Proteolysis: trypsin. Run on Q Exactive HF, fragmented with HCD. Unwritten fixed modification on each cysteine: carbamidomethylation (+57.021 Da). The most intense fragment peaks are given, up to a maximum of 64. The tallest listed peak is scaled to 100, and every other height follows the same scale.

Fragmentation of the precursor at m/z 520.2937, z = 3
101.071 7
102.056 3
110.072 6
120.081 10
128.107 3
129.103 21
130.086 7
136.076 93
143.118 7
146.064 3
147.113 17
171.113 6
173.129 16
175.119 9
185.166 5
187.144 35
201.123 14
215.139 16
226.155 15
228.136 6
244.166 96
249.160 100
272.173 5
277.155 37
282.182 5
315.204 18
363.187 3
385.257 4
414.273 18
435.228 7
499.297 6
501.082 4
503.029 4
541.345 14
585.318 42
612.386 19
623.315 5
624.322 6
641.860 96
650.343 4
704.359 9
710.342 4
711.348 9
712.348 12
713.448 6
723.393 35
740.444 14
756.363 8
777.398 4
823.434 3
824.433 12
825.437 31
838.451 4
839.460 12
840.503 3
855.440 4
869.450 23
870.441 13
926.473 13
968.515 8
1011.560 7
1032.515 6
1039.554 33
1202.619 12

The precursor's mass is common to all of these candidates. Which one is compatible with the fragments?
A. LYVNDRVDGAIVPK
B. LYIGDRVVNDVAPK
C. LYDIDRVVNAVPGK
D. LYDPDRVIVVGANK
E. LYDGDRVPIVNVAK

Choice B (LYIGDRVVNDVAPK).

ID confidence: 0.99
Peak annotations:
  249.160 a2+
  641.860 y12++
  244.166 y2+
  136.076 imm. Y
  585.318 y11++
  277.155 b2+
  723.393 y13++
  129.103 y1-H2O+
  315.204 y3+
  414.273 y4+
  147.113 y1+
  226.155 y2-H2O+
  143.118 int. IG-CO
  130.086 y1-NH3+
  171.113 int. IG
  499.297 y9++